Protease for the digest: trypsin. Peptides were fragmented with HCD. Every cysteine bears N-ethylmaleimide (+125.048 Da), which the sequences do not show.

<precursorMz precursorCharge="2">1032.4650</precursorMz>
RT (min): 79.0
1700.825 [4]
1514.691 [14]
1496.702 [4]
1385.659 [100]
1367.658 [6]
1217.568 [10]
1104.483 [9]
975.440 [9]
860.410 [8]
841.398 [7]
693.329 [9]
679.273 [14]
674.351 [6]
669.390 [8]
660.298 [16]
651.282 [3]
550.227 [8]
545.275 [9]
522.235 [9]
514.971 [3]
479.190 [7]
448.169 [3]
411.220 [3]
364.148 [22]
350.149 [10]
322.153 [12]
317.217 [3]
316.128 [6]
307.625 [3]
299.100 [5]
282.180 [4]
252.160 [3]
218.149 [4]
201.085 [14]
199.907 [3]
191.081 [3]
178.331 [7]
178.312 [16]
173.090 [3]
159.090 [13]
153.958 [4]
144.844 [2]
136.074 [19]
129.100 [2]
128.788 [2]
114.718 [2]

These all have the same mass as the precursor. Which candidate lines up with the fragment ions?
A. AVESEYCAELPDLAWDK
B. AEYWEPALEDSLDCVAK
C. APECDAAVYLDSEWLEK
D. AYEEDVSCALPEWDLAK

B, peptide AEYWEPALEDSLDCVAK.

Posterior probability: 0.99
Assignments: 1385.659 -> y12; 364.148 -> b3; 136.074 -> imm. Y; 660.298 -> y5; 1514.691 -> y13; 679.273 -> b5; 201.085 -> b2; 159.090 -> imm. W; 322.153 -> internal-YW-CO; 1217.568 -> y10; 350.149 -> internal-YW; 545.275 -> y4; 522.235 -> a4; 693.329 -> y12^2; 975.440 -> y8; 1104.483 -> y9; 550.227 -> b4; 860.410 -> y7; 479.190 -> internal-EYW; 316.128 -> internal-WE; 1367.658 -> y12-H2O; 1496.702 -> y13-H2O; 218.149 -> y2; 282.180 -> internal-PAL; 317.217 -> y3; 411.220 -> internal-EPAL; 173.090 -> a2; 129.100 -> y1-H2O